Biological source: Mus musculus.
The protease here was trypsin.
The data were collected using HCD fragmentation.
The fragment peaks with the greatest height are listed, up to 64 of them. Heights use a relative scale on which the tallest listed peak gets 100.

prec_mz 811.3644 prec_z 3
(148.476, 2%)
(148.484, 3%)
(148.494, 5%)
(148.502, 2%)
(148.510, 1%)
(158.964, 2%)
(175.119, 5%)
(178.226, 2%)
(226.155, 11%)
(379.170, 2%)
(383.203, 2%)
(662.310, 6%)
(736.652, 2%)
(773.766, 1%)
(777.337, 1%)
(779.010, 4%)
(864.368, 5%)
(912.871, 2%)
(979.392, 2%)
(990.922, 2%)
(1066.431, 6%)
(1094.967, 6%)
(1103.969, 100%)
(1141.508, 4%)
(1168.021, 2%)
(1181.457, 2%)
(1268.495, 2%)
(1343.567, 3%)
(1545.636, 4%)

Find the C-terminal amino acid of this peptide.
It is arginine (R).

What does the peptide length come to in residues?
Peptide length = 23 residues.

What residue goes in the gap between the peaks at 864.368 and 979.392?
The spacing of 115.024 matches aspartate (D), whose residue mass is 115.027.

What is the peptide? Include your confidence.
PKPERPPSTSSSDSDSDSGEVDR
Estimated probability: 99%

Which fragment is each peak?
175.119 = y1, 226.155 = b2, 383.203 = int(PER), 662.310 = y6, 777.337 = y7, 779.010 = y22^3+, 864.368 = y8, 912.871 = y18^2+, 979.392 = y9, 990.922 = y19^2+, 1066.431 = y10, 1094.967 = y21-18^2+, 1103.969 = y21^2+, 1168.021 = y22^2+, 1181.457 = y11, 1268.495 = y12